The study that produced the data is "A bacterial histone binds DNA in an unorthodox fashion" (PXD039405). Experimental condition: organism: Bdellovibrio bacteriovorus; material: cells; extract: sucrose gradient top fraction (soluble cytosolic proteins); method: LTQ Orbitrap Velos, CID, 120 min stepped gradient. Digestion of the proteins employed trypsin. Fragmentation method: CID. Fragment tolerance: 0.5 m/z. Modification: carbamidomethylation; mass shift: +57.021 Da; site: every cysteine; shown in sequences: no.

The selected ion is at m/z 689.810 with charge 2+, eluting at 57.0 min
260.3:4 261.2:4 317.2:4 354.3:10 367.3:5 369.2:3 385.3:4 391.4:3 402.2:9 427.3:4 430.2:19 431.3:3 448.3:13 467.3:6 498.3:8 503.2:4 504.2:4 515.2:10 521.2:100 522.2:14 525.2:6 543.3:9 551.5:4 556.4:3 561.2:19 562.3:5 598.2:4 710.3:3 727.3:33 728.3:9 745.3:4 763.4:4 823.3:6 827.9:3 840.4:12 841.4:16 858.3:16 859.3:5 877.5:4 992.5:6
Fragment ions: 521.2: y4, 763.4: y6, 877.5: y7, 992.5: y8, 561.2: y9++, 745.3: b6, 858.3: b7, 503.2: y4-H2O, 504.2: y4-NH3, 430.2: y7-H2O++, 369.2: b3-H2O, 598.2: b5-H2O, 727.3: b6-H2O, 840.4: b7-H2O, 841.4: b7-NH3, 522.2: y4 iso1
Peptide call: EEQDNELPYNK, 99%
PTMs: none
Formula: C58H87N15O24
Monoisotopic mass: 1377.6048 Da
Matched intensity: 65%
Cleavages seen: 6 of 10
Protein match: S1/P1 Nuclease (B9G79_16120, A0A1Z3NBY3)
Protein's organism: Bdellovibrio bacteriovorus
Order taken from the database: P8-K11